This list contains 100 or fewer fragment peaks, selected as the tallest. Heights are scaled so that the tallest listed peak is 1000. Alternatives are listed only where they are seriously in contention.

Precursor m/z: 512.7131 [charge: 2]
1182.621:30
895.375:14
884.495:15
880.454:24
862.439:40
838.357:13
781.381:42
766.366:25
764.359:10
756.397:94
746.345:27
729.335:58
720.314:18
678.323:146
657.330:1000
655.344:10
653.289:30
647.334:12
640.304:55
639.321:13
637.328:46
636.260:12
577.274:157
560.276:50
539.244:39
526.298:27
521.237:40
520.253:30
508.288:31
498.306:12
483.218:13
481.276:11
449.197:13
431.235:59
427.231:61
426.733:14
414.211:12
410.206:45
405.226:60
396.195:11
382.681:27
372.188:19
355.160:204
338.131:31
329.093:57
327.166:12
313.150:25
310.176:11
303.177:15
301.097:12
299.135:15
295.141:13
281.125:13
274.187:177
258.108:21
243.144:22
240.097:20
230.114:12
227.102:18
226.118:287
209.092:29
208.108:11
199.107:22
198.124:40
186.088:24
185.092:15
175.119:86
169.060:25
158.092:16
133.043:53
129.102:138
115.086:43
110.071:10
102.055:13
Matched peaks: 102.055 a1, 133.043 imm C(cam), 158.092 y1-NH3, 169.060 b2-H2O, 175.119 y1, 274.187 y2, 329.093 b3-H2O, 405.226 y3, 520.253 y4, 577.274 y5, 678.323 y6, 838.357 y7, 895.375 y8
Likeliest peptide: EGC(cam)TGDMVR (prob. 99%)
Modifications: carbamidomethylation on C3; Cleavages seen: 8 of 8; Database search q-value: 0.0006

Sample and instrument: The digesting enzyme was trypsin. Data were collected on Orbitrap Fusion Lumos.